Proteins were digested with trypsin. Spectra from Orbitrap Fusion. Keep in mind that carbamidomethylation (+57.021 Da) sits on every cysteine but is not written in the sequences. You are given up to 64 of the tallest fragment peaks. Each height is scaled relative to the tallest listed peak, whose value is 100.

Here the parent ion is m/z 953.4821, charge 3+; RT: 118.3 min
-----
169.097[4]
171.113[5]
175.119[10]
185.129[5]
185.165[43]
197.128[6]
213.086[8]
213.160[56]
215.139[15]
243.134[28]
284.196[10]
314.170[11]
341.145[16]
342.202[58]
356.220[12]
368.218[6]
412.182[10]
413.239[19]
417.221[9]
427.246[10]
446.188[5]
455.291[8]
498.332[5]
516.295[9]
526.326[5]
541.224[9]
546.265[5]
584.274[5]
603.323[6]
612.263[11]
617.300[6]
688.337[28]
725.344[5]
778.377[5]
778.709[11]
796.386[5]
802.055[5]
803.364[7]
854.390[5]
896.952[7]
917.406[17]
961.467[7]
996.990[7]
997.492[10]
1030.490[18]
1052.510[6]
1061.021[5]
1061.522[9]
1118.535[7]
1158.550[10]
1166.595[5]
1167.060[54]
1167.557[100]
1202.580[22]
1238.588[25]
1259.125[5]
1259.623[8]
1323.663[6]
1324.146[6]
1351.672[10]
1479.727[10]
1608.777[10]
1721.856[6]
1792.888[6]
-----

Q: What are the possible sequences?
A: VLEIAPDQAEALEQLAHLNDAAENQR - confident

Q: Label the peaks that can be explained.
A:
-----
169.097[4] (internal AP)
171.113[5] (unknown)
175.119[10] (y1)
185.129[5] (internal IA)
185.165[43] (a2)
197.128[6] (unknown)
213.086[8] (internal PD)
213.160[56] (b2)
215.139[15] (internal LE-CO)
243.134[28] (internal LE)
284.196[10] (unknown)
314.170[11] (internal EIA)
341.145[16] (internal PDQ)
342.202[58] (b3)
356.220[12] (internal LEI)
368.218[6] (unknown)
412.182[10] (internal APDQ)
413.239[19] (unknown)
417.221[9] (y3)
427.246[10] (unknown)
446.188[5] (unknown)
455.291[8] (b4)
498.332[5] (a5)
516.295[9] (unknown)
526.326[5] (b5)
541.224[9] (internal PDQAE)
546.265[5] (y4)
584.274[5] (y10++)
603.323[6] (unknown)
612.263[11] (internal PDQAEA)
617.300[6] (y5)
688.337[28] (y6)
725.344[5] (unknown)
778.377[5] (unknown)
778.709[11] (unknown)
796.386[5] (unknown)
802.055[5] (unknown)
803.364[7] (y7)
854.390[5] (unknown)
896.952[7] (y16++)
917.406[17] (y8)
961.467[7] (y17++)
996.990[7] (y18++)
997.492[10] (y18++ iso1)
1030.490[18] (y9)
1052.510[6] (y19-NH3++)
1061.021[5] (y19++)
1061.522[9] (y19++ iso1)
1118.535[7] (y20++)
1158.550[10] (y21-NH3++)
1166.595[5] (unknown)
1167.060[54] (y21++)
1167.557[100] (y10)
1202.580[22] (y22++)
1238.588[25] (y11)
1259.125[5] (y23++)
1259.623[8] (y23++ iso1)
1323.663[6] (unknown)
1324.146[6] (unknown)
1351.672[10] (y12)
1479.727[10] (y13)
1608.777[10] (y14)
1721.856[6] (y15)
1792.888[6] (y16)
-----

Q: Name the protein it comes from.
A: TPR/sulfotransferase domain protein (SPO2903, Q5LPE5, Ruegeria pomeroyi), residues 231 to 256.